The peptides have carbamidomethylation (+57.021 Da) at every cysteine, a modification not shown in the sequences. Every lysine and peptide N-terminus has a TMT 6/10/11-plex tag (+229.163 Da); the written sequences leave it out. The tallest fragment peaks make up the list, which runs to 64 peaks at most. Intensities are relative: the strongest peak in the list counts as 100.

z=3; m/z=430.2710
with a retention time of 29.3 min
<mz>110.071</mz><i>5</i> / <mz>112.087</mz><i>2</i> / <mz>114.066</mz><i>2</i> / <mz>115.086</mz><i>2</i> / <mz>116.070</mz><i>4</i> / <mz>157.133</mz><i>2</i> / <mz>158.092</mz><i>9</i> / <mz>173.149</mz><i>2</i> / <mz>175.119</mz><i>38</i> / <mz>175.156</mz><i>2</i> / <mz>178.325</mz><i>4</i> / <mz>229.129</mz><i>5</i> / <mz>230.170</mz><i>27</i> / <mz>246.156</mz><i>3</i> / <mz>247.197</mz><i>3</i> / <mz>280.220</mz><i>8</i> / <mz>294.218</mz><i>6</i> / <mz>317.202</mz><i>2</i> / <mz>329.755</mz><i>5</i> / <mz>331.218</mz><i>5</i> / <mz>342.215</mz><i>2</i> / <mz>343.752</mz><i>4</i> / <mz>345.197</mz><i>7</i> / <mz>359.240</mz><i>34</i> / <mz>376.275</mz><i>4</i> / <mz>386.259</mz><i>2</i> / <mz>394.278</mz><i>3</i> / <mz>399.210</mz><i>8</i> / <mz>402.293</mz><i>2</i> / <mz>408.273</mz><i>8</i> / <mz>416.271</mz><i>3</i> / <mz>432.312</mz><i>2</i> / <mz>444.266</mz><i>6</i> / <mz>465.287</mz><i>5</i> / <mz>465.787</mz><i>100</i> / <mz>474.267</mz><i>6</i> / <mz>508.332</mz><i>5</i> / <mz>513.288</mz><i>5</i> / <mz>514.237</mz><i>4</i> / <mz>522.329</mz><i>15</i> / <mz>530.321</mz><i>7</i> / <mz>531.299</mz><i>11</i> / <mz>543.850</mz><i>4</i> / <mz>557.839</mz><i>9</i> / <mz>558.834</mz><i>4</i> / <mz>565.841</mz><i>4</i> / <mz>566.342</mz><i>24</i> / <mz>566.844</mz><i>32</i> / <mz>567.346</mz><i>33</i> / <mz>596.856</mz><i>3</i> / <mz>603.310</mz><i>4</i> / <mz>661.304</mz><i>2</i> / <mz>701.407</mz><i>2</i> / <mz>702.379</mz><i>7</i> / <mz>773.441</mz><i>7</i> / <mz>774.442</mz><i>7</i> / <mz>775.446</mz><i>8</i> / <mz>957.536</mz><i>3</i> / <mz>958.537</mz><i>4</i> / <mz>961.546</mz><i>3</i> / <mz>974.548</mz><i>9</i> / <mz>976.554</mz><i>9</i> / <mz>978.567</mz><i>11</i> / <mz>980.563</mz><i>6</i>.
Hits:
1. KVEDLAR, probability 99%
Theoretical neutral mass: 1287.7916 Da; Precursor error: -0.4 ppm; Intensity explained: 47%; Bonds covered: 6 of 6; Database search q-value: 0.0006; Protein match: ATP-dependent RNA helicase DDX18 (DDX18, Q9NVP1); Protein's organism: Homo sapiens
Marked peaks:
112.087	imm. R-NH3
158.092	y1-NH3
175.119	y1
229.129	y2-NH3
230.170	tag ion
246.156	y2
294.218	b1²⁺
342.215	y3-NH3
343.752	b2²⁺
359.240	y3
408.273	b3²⁺
465.787	b4²⁺
474.267	y4
522.329	b5²⁺
603.310	y5
702.379	y6
Probably co-isolated: DVSPFDHSR/3 at m/z 430.22, with y3 399.210, b2 444.266, y4 514.237, b3 531.299, y5 661.304

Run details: The sample derives from Homo sapiens. Experimental condition: material: cultured cells. The digest was prepared with trypsin. Acquired on Orbitrap Fusion Lumos with HCD.